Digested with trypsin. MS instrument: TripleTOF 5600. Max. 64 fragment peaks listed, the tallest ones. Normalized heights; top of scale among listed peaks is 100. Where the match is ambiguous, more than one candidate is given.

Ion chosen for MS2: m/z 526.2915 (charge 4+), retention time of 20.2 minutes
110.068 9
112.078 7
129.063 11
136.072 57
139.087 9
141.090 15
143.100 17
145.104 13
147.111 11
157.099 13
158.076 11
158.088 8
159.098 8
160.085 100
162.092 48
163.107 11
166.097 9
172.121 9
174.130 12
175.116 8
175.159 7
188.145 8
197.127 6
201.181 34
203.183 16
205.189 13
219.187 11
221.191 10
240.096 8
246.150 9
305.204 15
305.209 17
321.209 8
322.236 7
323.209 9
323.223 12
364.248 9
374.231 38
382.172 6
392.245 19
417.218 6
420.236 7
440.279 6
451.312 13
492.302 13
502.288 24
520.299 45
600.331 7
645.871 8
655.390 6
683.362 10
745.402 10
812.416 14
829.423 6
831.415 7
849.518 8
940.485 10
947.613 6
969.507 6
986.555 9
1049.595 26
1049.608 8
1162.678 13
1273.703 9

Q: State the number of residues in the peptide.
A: 12 residues long.

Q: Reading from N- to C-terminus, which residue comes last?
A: Lysine, K.

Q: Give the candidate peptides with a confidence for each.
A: [+304.2054]-SQYEQLAEQNRK[+304.2054]
Certainty: secure, 99%

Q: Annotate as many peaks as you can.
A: y1 at 451.312; y4 at 849.518; y6 at 1049.595; y7 at 1162.678; y8^2+ at 645.871; b1 at 392.245; b2 at 520.299; b3 at 683.362; b4 at 812.416; y8-NH3 at 1273.703; b2-H2O at 502.288; a1 at 364.248; a2 at 492.302; imm. Y at 136.072; intact tag at 305.209

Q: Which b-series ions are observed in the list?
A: b1, b2, b3 and b4.

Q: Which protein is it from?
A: Keratin, type I cytoskeletal 10 (KRT10, P13645, Homo sapiens), residues 323 to 334.

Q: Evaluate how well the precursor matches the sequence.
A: The calculated m/z equals 526.2917; accordingly, the error equals -0.4 ppm.